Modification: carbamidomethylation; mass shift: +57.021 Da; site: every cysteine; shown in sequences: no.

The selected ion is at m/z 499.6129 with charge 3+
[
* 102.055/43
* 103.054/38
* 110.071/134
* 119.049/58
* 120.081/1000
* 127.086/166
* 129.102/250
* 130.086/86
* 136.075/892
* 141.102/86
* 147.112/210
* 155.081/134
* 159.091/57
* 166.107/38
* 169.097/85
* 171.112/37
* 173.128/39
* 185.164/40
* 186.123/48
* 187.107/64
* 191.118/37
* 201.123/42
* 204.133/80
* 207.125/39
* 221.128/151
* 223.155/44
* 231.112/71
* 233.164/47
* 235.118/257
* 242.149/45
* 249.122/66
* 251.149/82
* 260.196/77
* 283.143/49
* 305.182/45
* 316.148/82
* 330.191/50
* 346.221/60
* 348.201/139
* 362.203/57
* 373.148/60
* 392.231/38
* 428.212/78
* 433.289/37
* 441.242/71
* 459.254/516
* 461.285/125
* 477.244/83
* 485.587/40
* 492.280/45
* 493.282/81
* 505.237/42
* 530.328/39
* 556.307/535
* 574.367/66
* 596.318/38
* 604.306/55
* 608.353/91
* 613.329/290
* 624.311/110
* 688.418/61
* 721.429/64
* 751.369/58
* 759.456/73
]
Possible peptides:
* LPHLLFYGPPGTGK (0.99)
PTMs: none
Calculated monoisotopic mass: 1495.8187 Da
Intensity explained: 73%
Source protein: Replication factor C subunit 3 (DASC09_035410, A0AAV5QNL4)
Residues the ladder does not order: L1-H3, F6-Y7
Labelled peaks:
* 110.071 = Imm-H
* 120.081 = Imm-F
* 127.086 = internal GP-CO
* 129.102 = y1-H2O
* 130.086 = y1-NH3
* 136.075 = Imm-Y
* 147.112 = y1
* 155.081 = internal GP
* 186.123 = y2-H2O
* 187.107 = y2-NH3
* 204.133 = y2
* 207.125 = internal PH-CO
* 221.128 = y5-H2O 2+
* 223.155 = internal HL-CO
* 235.118 = internal PH
* 251.149 = internal HL
* 305.182 = y3
* 330.191 = b3-H2O
* 348.201 = b3
* 362.203 = y4
* 433.289 = a4
* 441.242 = y5-H2O
* 459.254 = y5
* 461.285 = b4
* 556.307 = y6
* 574.367 = b5
* 608.353 = internal PHLLF
* 613.329 = y7

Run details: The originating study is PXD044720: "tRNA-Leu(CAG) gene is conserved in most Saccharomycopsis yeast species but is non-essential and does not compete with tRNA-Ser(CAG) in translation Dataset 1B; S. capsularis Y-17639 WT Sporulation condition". Sample from Saccharomycopsis capsularis. Sample details: strain: Y-17639; genotype: wild type; material: cells; medium: YM agar; time: 24 days; condition: sporulation. Enzymatic digestion was performed using trypsin. Note that the instrument was Q Exactive. The software merged each recognised isotope cluster into one peak at charge 1.